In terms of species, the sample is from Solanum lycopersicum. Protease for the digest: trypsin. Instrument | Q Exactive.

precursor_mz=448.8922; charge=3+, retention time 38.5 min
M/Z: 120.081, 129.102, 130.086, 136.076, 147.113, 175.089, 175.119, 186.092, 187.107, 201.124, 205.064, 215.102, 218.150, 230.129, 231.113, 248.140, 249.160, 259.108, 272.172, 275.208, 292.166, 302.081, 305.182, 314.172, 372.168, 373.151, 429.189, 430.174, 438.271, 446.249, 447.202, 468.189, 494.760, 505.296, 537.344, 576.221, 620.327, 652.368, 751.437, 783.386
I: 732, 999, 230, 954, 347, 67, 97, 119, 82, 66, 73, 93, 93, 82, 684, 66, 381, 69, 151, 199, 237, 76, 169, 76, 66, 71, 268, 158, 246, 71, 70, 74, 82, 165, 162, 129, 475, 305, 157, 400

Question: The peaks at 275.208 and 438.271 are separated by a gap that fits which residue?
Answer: With a residue mass of 163.063, tyrosine (Y) matches the gap of 163.063.

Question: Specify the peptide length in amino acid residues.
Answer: 11 residues in total.

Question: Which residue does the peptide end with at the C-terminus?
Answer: Lysine, i.e. K.

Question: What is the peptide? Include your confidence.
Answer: QFNGM[Oxidation]VDVYKK (prob. 0.99)

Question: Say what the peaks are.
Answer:
120.081,imm F
129.102,y(1)-H2O
130.086,y(1)-NH3
136.076,imm Y
147.113,y(1)
187.107,int(VD-CO)
205.064,int(GM[Oxidation])
215.102,int(VD)
248.140,a(2)
259.108,b(2)-NH3
275.208,y(2)
292.166,int(YK)
314.172,int(VDV)
372.168,b(3)-H2O
373.151,b(3)-NH3
429.189,b(4)-H2O
430.174,b(4)-NH3
438.271,y(3)
447.202,b(4)
537.344,y(4)
576.221,b(5)-H2O
652.368,y(5)
751.437,y(6)
Likely interfering peptide: LYDSLSAK (2+), giving y(2) 218.150, y(3) 305.182, y(5) 505.296, y(6) 620.327, y(7) 783.386